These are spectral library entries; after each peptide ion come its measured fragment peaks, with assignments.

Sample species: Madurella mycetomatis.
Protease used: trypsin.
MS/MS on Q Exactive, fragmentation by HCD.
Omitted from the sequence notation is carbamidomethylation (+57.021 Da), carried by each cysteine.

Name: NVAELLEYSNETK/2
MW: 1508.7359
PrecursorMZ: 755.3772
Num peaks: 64
141.10 19
147.11 9 y1
148.06 8
169.10 23
171.11 9 internal VA
173.09 9 internal AE-CO
183.11 12
186.09 10
186.12 100 a2
187.07 6
197.09 6 b2-NH3
197.13 6
199.18 6 internal LL-CO
201.09 24 internal AE
205.08 9
214.12 63 b2
215.14 14 internal EL-CO
223.11 9
225.12 7 internal EL-H2O
226.12 7
227.18 11 internal LL
228.13 15
229.15 20
230.15 5 y2-H2O
240.13 7
241.08 5
243.13 21 internal EL
244.09 8 internal NE
248.16 17 y2
268.13 7 b3-NH3
285.15 27 b3
299.17 25
309.14 5
314.17 23 internal AEL
315.17 7
322.19 6
326.17 5
331.12 7 internal SNE
343.20 6
351.17 8
356.22 7 internal ELL
359.19 14 y3-H2O
377.20 6 y3
396.19 8 b4-H2O
404.25 7
413.21 11
414.20 18 b4
464.25 7
474.22 6 y4-NH3
491.25 17 y4
509.27 9 b5-H2O
526.30 6
556.29 5
578.28 29 y5
605.24 6
741.34 25 y6
852.37 6 y7-H2O
853.39 6
870.39 25 y7
871.38 10
971.42 6
983.47 17 y8
1096.56 11 y9
1296.64 14 y11
Match confidence: secure, 99%

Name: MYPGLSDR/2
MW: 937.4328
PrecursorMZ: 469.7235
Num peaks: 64
141.07 17
141.10 6
146.06 11
147.11 12
148.08 10
152.03 8
155.08 26 internal PG
157.06 7
157.13 5
158.09 29 y1-NH3
159.09 9
169.06 14
175.12 100 y1
183.11 5 internal LS-H2O
183.15 14
185.06 11 internal SD-H2O
186.09 13
197.13 5
201.12 7 internal LS
203.07 7 internal SD
215.14 7
222.09 40
226.12 5
235.11 6
243.13 7
248.16 7
260.20 5
267.12 67 a2
268.16 9 internal PGL
271.18 9
273.12 10 y2-NH3
288.20 12
290.15 7 y2
298.10 7
322.67 12 y6(2+)
330.13 6
359.24 13
360.15 9 y3-NH3
377.18 15 y3
389.21 7
416.26 6
434.24 14
487.25 5
490.26 14 y4
502.30 24
506.31 25
507.31 29
521.25 9
547.28 94 y5
549.26 14
563.33 15
615.38 13
621.33 18
622.34 20
626.32 5 y6-H2O
627.32 6 y6-NH3
644.34 88 y6
678.35 8
712.43 27
737.39 5
750.38 7
751.38 17
793.39 7
809.42 8
Match confidence: secure, 99%

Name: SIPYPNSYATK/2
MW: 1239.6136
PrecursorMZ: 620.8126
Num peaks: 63
141.07 8
147.11 8 y1
152.03 9
158.09 10
169.06 29
173.13 59 a2
175.12 34
186.09 82
187.14 9
197.13 8
201.12 15 b2
205.10 5
212.10 18
219.15 7
223.11 5
233.13 98
233.16 11
239.40 5
242.08 5
243.11 5
248.16 6 y2
261.12 16
261.16 12
275.12 5
290.15 6
299.14 18 internal PNS
299.17 20
305.16 8
319.20 11 y3
337.18 12
348.19 6
376.20 6
390.70 7 y7(2+)
417.18 6
444.19 7
462.20 7 internal YPNS
476.19 11
482.26 9 y4
483.26 7
484.19 6
493.22 9
505.24 8
506.31 16
516.21 9
558.69 6
569.29 15 y5
594.27 19
617.25 7
651.01 7
666.31 7 y6-NH3
683.33 14 y6
695.31 53
739.44 9
751.37 11
762.38 9 y7-H2O
767.34 7
780.39 100 y7
794.38 38
905.40 13 b8-NH3
930.67 7
941.46 48
944.45 15
1054.54 15
Match confidence: secure, 99%